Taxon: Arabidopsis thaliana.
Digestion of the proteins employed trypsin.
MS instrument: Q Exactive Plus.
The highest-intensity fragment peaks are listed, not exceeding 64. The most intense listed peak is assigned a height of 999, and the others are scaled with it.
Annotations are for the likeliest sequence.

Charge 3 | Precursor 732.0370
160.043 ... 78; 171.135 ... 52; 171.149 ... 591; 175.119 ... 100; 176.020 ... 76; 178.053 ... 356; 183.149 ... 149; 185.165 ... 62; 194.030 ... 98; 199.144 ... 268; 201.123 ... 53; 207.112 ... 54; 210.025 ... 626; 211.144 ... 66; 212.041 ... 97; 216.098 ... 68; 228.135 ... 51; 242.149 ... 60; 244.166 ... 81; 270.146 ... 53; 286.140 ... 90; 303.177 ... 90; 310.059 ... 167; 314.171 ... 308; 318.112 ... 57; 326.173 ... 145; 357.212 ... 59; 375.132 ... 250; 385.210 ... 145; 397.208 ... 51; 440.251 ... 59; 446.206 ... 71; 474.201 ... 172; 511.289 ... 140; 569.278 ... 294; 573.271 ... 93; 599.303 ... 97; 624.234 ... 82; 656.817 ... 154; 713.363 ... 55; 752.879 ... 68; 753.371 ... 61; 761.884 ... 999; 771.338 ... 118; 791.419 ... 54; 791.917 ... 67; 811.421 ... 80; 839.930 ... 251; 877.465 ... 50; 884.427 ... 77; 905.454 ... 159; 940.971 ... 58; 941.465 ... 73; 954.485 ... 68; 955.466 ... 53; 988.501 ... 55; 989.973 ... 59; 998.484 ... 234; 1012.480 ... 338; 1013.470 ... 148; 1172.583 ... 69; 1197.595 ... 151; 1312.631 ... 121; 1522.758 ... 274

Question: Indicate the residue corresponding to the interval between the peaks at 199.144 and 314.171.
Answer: With a residue mass of 115.027, aspartate (D) matches the gap of 115.027.

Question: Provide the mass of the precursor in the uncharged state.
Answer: 2193.089 Da, obtained as 3 × (m/z − 1.00728).

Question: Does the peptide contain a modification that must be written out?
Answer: Nope.

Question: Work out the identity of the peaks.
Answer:
m/z 175.119: y1 +R
m/z 303.177: y2 +Q
m/z 569.278: y4 +HE
m/z 771.338: y6 +SD
m/z 884.427: y7 +L
m/z 955.466: y8 +A
m/z 1012.480: y9 +G
m/z 1197.595: y11 +GK
m/z 599.303: y11++
m/z 1312.631: y12 +D
m/z 656.817: y12++
m/z 713.363: y13++ +I
m/z 1522.758: y14 +P
m/z 761.884: y14++
m/z 811.421: y15++ +V
m/z 839.930: y16++ +G
m/z 905.454: y17++ +M
m/z 940.971: y18++ +A
m/z 998.484: y19++ +D
m/z 199.144: b2 +VV
m/z 314.171: b3 +D
m/z 385.210: b4 +A
m/z 573.271: b6 +MG
m/z 752.879: y14-H2O++
m/z 753.371: y14-NH3++
m/z 989.973: y19-NH3++
m/z 171.149: a2
m/z 357.212: a4
m/z 183.149: internal-PI-CO
m/z 201.123: internal-LS
m/z 211.144: internal-PI
m/z 242.149: internal-GAL
m/z 286.140: internal-VDA
m/z 318.112: internal-DAM
m/z 326.173: internal-PID
m/z 375.132: internal-DAMG
m/z 511.289: internal-PIDGK
m/z 941.465: y18++ M+1

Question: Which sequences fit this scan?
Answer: VVDAMGVPIDGKGALSDHEQR (very high, 99%)

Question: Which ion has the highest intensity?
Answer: Assignment for m/z 761.884: y14++, i.e. the last 14 residues (PIDGKGALSDHEQR), charge 2+.

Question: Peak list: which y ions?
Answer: y1, y2, y4, y6, y7, y8, y9, y11, y12, y13, y14, y15, y16, y17, y18 and y19.